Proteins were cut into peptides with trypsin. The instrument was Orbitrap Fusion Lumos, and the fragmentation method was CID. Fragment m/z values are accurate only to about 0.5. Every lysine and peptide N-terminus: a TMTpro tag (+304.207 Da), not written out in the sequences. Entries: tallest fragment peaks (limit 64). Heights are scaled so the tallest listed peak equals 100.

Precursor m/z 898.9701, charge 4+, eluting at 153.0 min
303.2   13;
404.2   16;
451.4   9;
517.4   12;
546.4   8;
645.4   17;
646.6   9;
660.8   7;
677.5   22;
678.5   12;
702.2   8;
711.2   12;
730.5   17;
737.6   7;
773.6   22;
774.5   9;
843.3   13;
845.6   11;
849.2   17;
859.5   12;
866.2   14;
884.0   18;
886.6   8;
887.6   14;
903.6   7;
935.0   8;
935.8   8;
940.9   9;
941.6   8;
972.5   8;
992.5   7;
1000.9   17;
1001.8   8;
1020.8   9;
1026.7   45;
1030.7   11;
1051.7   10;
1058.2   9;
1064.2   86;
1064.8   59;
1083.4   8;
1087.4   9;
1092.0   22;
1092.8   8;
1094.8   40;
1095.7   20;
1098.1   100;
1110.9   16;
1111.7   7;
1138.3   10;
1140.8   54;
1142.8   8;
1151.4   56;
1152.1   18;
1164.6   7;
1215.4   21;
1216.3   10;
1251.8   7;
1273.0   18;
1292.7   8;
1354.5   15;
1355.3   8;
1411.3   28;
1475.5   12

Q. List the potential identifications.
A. QGLLEFVDITATNHTNEIQDYLQQLTGAR (confidence 99%)

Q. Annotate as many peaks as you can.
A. {"y3": 303.2, "y4": 404.2, "y5": 517.4, "b7++": 546.4, "y6": 645.4, "y6 M+1": 646.6, "b10++": 711.2, "y7": 773.6, "y7 M+1": 774.5, "b5": 845.6, "y8": 886.6, "y16-H2O++": 935.0, "y17++": 1000.9, "y18++": 1051.7, "y19++": 1087.4, "b17++": 1094.8, "b18++": 1151.4, "y10": 1164.6, "b19++": 1215.4, "y22++": 1251.8, "b20++": 1273.0, "y11": 1292.7, "b21++": 1354.5}

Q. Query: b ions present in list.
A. b5, b7, b10, b17, b18, b19, b20 and b21.

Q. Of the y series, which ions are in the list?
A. y3, y4, y5, y6, y7, y8, y10, y11, y17, y18, y19 and y22.